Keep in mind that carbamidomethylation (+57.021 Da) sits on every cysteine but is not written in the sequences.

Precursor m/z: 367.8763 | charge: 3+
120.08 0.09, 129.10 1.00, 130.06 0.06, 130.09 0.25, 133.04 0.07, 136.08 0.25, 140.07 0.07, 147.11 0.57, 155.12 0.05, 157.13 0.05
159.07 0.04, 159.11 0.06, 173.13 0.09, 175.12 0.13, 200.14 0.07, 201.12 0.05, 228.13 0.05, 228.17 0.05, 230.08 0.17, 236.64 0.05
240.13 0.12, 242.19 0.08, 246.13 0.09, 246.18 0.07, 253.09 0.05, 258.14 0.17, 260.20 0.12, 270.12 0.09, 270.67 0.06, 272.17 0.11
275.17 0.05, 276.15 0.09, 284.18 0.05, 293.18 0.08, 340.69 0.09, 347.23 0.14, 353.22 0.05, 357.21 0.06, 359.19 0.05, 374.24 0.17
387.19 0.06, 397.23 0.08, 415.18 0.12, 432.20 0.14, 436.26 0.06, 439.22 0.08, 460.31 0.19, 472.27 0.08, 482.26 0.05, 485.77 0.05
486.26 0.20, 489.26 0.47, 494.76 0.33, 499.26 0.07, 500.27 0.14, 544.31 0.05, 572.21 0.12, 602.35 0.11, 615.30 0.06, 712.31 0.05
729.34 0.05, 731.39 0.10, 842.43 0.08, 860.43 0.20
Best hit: IKEELDNIK
Probability correct: 99%
Mods: none; Molecular formula: C48H84N12O17; Monoisotopic mass: 1100.6077 Da; Precursor error: -0.6 ppm; Bonds covered: 8 of 8; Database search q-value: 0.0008; Source protein: EEA1 (eea-1, G5ED80); Taxon: Caenorhabditis elegans; Neutral mass: 1100.607 Da; Order taken from the database: none
Ions assigned: y1-H2O = 129.10, y1 = 147.11, y4 = 489.26, y8²⁺ = 494.76, y1-NH3 = 130.09, y7 = 860.43, y8-NH3²⁺ = 486.26, y3 = 374.24, b4 = 500.27, y2 = 260.20, y5 = 602.35, y6 = 731.39, b7 = 842.43, a4 = 472.27, b2 = 242.19, y3-NH3 = 357.21, internal-KEE = 387.19, b4-H2O = 482.26, y8-H2O²⁺ = 485.77, b3-H2O = 353.22

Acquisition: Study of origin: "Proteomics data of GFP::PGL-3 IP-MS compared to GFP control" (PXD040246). The sample was obtained from Caenorhabditis elegans. Conditions of this sample: material: embryos; treatment: heat stress (26 °C); extract: GFP-Trap immunoprecipitation. Proteins were proteolysed with trypsin. Acquired on Orbitrap Exploris 480 with HCD.